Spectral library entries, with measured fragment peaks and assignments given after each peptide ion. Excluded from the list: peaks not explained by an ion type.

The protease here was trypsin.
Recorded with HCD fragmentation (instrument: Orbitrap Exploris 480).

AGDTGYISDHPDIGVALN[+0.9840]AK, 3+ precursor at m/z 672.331
101.0711 555 a2
110.0713 405 immonium H
129.0657 710 b2
129.1021 704 y1-H2O
136.0755 560 immonium Y
147.1127 477 y1
216.0980 392 a3
218.1496 999 y2
244.0925 658 b3
333.1772 453 y3
669.3361 438 y13²⁺
725.8817 621 y14²⁺
807.4032 528 y15²⁺
835.9230 880 y16²⁺
998.5540 703 y10
Estimated confidence: 98%

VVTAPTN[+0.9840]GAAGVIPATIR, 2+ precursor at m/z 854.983
171.1121 71 internal PT-CO
171.1490 205 a2
175.1184 78 y1
199.1087 66 internal PT
199.1437 328 b2
201.1237 53 internal VT
272.1621 56 internal VTA
282.1798 290 b3-H2O
300.1908 286 b3
314.1344 106 internal PTN[+0.9840]
343.2343 45 a4
353.2186 308 b4-H2O
371.2303 84 b4
442.1938 86 internal PTN[+0.9840]GA
557.3389 526 y5
660.8705 47 y14-H2O²⁺
669.8718 326 y14²⁺
705.3953 52 y15²⁺
769.5025 77 y7
794.4075 54 b9-H2O
812.4125 45 b9
826.5133 440 y8
897.5510 398 y9
968.5936 114 y10
1025.6079 295 y11
1140.6351 162 y12
1241.6859 131 y13
1320.7286 41 b15
1338.7360 999 y14
1409.7853 59 y15
1510.8254 89 y16
Estimated confidence: 99%

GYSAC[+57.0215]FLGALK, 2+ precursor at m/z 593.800
120.0806 275 immonium F
129.1021 285 y1-H2O
133.0426 99 immonium C(cam)
136.0756 460 immonium Y
147.1128 170 y1
193.0968 999 a2
221.0912 332 b2
290.1126 164 b3-H2O
308.1250 133 b3
388.2563 203 y4
501.3426 107 y5
648.4082 245 y6
808.4393 448 y7
879.4745 320 y8
966.5051 634 y9
Estimated confidence: 99%

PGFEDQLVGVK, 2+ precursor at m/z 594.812
102.0546 17 immonium E
120.0806 237 immonium F
127.0864 181 a2
129.1022 200 y1-H2O
130.0861 155 y1-NH3
147.1126 376 y1
155.0813 706 b2
177.1018 47 internal GF-CO
205.0970 29 internal GF
244.0914 21 internal DQ
246.1808 75 y2
249.1231 32 internal FE-CO
274.1535 32 a3
277.1172 43 internal FE
302.1492 187 b3
303.2020 422 y3
357.1761 24 internal DQL
373.1339 23 internal EDQ
392.1447 20 internal FED
402.2701 184 y4
403.1967 57 a4
431.1919 172 b4
486.2170 29 internal EDQL
515.3538 94 y5
517.7742 22 y9²⁺
528.2053 31 b5-H2O
546.2184 176 b5
585.8119 35 precursor-H2O²⁺
586.3057 36 precursor-NH3²⁺
626.3860 51 y6-NH3
643.4132 182 y6
656.2648 47 b6-H2O
674.2762 83 b6
758.4393 373 y7
769.3484 33 b7-H2O
787.3611 180 b7
869.4701 42 y8-H2O
870.4564 21 y8-NH3
886.4285 88 b8
887.4801 425 y8
925.4431 25 b9-H2O
943.4505 142 b9
1014.5301 22 a10
1034.5497 414 y9
1042.5195 46 b10
1073.5642 26 y10-H2O
1074.5496 21 y10-NH3
1091.5715 999 y10
Estimated confidence: 99%